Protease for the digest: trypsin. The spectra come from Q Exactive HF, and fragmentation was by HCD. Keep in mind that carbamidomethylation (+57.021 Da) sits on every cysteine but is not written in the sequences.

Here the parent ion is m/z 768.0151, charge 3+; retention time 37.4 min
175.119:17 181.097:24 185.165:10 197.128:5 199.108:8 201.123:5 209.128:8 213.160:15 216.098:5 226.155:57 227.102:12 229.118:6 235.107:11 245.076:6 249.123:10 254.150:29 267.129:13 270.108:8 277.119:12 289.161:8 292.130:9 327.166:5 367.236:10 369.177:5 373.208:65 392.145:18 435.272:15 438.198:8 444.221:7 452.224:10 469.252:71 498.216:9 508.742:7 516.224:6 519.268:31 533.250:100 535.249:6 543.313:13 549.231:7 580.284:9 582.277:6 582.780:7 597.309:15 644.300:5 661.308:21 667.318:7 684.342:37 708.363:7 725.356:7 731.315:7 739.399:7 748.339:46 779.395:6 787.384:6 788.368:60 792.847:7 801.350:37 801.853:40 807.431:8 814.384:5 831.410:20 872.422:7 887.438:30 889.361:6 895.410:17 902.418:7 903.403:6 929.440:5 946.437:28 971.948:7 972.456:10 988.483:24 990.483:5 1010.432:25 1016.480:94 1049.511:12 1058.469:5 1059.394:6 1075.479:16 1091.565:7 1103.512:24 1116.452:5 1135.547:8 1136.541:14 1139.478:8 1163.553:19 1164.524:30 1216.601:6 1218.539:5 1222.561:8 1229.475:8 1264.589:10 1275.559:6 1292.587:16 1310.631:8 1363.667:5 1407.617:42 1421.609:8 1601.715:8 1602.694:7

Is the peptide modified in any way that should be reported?
Yes. Mods: oxidation on M18.

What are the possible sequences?
SGFARPGDVEFEDFSQPM(ox)NR (prob. 0.99)

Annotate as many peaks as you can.
  175.119 y(1)
  289.161 y(2)
  533.250 y(4)
  267.129 y(4)²⁺
  661.308 y(5)
  748.339 y(6)
  895.410 y(7)
  1010.432 y(8)
  1139.478 y(9)
  292.130 b(3)
  519.268 b(5)
  788.368 b(8)
  887.438 b(9)
  444.221 b(9)²⁺
  1016.480 b(10)
  508.742 b(10)²⁺
  1163.553 b(11)
  582.277 b(11)²⁺
  1292.587 b(12)
  1407.617 b(13)
  469.252 y(4)-CH4SO
  516.224 y(4)-NH3
  597.309 y(5)-CH4SO
  684.342 y(6)-CH4SO
  731.315 y(6)-NH3
  831.410 y(7)-CH4SO
  946.437 y(8)-CH4SO
  1075.479 y(9)-CH4SO
  1275.559 b(12)-NH3
  988.483 a(10)
  1135.547 a(11)
  1264.589 a(12)
  270.108 internal-PGD
  369.177 internal-PGDV
  392.145 internal-FED
  498.216 internal-PGDVE
  582.780 b(11)²⁺ 13C